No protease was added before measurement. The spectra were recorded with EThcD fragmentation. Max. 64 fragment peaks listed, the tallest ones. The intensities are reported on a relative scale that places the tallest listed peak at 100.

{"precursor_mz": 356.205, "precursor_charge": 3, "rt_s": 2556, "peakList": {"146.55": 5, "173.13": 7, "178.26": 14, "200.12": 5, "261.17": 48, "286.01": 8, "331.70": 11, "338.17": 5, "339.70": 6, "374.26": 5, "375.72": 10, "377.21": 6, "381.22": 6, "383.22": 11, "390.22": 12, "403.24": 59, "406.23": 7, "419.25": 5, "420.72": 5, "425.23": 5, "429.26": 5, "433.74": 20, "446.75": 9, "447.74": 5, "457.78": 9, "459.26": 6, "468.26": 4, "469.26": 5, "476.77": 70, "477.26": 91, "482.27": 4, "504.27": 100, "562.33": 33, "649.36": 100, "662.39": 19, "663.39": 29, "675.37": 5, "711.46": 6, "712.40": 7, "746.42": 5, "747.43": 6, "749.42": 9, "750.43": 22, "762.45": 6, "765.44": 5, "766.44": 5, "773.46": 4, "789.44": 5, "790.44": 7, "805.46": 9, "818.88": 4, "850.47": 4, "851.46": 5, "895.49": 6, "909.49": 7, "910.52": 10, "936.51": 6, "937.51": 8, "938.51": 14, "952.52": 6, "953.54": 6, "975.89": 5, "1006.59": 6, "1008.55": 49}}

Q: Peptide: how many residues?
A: The peptide is 9 residues long.

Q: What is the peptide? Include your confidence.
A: LSTSRSRFI
Estimated confidence: 99%

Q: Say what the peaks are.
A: 339.70 = y5++, 765.44 = y6, 383.22 = y6++, 433.74 = y7++, 477.26 = y8++, 419.25 = z3, 662.39 = z5, 331.70 = z5++, 749.42 = z6, 850.47 = z7, 937.51 = z8, 469.26 = z8++, 468.26 = b8++, 406.23 = c4, 562.33 = c5, 649.36 = c6, 805.46 = c7, 403.24 = c7++, 952.52 = c8, 476.77 = c8++, 747.43 = y6-H2O, 425.23 = y7-NH3++, 750.43 = z6+H, 938.51 = z8+H, 459.26 = b8-H2O++, 173.13 = a2, 851.46 = z7 isotope

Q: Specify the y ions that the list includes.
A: y5, y6, y7 and y8.

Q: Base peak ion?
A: The identity of the m/z 649.36 peak is c6: the first 6 residues (LSTSRS), charge 1+.